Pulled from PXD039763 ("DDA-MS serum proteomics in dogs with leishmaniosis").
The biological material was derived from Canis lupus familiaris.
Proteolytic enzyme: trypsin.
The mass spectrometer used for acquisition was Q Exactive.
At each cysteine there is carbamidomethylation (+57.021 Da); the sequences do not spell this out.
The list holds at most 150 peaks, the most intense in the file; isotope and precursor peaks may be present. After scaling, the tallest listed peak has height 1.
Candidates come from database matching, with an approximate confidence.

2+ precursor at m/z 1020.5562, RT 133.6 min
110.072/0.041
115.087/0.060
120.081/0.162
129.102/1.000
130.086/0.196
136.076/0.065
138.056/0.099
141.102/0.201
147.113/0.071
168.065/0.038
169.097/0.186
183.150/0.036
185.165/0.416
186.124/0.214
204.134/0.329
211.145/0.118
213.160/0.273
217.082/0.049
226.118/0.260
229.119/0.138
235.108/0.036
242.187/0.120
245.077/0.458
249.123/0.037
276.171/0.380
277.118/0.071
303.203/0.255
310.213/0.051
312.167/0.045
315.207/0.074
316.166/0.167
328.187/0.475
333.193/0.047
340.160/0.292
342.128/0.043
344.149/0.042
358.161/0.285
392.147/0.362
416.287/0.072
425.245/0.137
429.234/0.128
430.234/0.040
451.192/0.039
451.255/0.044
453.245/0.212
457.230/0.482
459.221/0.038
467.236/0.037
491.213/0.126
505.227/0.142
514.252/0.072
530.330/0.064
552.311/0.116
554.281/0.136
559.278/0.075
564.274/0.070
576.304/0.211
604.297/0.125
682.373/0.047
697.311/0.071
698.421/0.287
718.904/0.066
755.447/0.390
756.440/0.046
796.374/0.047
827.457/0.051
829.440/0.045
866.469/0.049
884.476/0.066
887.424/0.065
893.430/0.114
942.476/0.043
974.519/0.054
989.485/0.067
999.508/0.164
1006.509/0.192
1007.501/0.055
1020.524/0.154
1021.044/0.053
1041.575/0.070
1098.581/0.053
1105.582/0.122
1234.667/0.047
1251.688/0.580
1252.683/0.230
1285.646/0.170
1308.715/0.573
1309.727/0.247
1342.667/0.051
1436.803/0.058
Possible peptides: none found
Neutral mass: 2039.098 Da